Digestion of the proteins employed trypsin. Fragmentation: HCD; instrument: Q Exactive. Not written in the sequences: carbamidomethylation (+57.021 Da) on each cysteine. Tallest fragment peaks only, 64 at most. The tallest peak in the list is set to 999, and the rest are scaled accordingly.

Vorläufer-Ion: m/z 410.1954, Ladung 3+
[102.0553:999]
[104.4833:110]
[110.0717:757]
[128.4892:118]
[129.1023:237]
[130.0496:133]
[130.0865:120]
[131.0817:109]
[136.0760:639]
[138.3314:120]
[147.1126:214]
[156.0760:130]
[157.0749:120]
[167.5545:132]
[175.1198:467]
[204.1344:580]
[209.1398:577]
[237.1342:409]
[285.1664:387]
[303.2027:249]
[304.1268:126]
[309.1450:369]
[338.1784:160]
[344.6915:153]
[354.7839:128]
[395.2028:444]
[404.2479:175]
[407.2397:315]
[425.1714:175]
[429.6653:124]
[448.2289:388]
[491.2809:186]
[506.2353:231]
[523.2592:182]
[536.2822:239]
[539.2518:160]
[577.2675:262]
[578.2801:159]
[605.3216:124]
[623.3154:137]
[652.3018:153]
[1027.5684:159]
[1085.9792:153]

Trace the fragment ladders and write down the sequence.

The precursor sits at m/z 410.1954 with charge 3+, so the neutral mass is 1227.564 Da.

y fragments, read from the C-terminus, starting with one water and one proton (19.018):
y1 175.1198: +156.1020 = R
y2 338.1784: +163.0586 = Y
y3 395.2028: +57.0244 = G
y4 523.2592: +128.0564 = Q
y5 652.3018: +129.0426 = E
Difference between MH+ and the last y ion: 576.27 = an unassigned stretch

b series (read from the N-terminus; start 1.007, a proton):
b 285.1664: +284.1591 = a gap consistent with Q + R
b 448.2289: +163.0625 = Y
b 577.2675: +129.0386 = E

Sequence with mass gaps: <284.1591>YEEQGYR.

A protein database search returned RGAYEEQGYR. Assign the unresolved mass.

RGA accounts for the 284.1591 gap (calc. 284.160).
The whole peptide comes to 1227.563 Da, against 1227.564 measured.

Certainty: secure, 99%
Interpreted peaks: 102.0553 [imm(E)]; 136.0760 [imm(Y)]; 175.1198 [y1]; 285.1664 [b3]; 338.1784 [y2]; 395.2028 [y3]; 448.2289 [b4]; 506.2353 [y4-NH3]; 523.2592 [y4]; 577.2675 [b5]; 652.3018 [y5]